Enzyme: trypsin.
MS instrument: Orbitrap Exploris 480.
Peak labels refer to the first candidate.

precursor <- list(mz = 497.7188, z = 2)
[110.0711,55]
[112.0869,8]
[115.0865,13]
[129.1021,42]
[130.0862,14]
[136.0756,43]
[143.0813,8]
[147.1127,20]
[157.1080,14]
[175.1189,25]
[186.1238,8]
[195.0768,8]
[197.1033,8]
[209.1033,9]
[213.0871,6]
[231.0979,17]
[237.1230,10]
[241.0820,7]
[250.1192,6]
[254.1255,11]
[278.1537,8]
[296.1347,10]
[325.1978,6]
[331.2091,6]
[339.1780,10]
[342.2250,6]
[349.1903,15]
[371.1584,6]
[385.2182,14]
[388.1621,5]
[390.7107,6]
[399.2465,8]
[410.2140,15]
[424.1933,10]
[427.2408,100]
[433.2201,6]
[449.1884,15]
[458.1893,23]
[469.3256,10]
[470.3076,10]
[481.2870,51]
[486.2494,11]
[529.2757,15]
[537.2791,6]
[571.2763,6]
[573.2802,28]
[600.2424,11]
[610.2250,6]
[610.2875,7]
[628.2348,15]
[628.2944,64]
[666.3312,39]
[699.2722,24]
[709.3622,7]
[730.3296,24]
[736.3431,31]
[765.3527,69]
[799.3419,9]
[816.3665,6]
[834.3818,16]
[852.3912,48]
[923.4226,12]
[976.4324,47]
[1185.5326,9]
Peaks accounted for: imm(H) 110.07, y1-H2O 129.10, y1-NH3 130.09, imm(Y) 136.08, y1 147.11, a2 231.10, b2-H2O 241.08, y2 278.15, int SHA 296.13, y3 349.19, int YSH 388.16, y7-H2O++ 424.19, y4 486.25, y5 573.28, b5-H2O 628.23, b6-H2O 699.27, y6 736.34
Likeliest peptide: EEYSHAMK - near certain
PTMs: none; Molecular formula: C42H63N11O15S; Calculated mass: 993.4226 Da; Precursor mass error: +0.5 ppm; Intensity explained: 30%; Cleavages seen: 6 of 7; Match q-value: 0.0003; Measured neutral mass: 993.423 Da; Order not shown by the fragments: none